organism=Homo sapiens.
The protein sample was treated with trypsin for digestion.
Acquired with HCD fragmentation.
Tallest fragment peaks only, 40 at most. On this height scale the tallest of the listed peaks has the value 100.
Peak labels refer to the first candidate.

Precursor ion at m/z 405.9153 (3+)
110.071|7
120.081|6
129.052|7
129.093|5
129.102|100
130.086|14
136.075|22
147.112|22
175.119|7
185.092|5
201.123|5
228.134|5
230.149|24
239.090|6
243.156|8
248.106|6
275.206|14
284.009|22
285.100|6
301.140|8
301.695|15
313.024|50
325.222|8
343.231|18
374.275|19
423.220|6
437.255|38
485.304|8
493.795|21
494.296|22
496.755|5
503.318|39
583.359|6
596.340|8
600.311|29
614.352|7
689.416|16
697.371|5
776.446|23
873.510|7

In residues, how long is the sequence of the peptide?
The peptide has 11 residues.

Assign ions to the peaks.
y1 (147.112), y2 (275.206), y3 (374.275), y4 (503.318), y5++ (301.695), y6 (689.416), y7 (776.446), y8 (873.510), y8++ (437.255), y9++ (493.795), b2 (230.149), b3 (343.231), b6 (614.352), y1-H2O (129.102), y1-NH3 (130.086), y4-H2O (485.304), y4-H2O++ (243.156), b3-H2O (325.222), b6-H2O (596.340), PS internal (185.092), y9++ iso1 (494.296)

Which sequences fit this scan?
* TKLPSSVEVKK [almost certain, 99%]

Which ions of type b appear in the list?
b2, b3 and b6.

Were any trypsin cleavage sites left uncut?
2 missed, following K2 and K10.

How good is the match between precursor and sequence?
The m/z should be 405.9151 in theory, so the error is +0.5 ppm.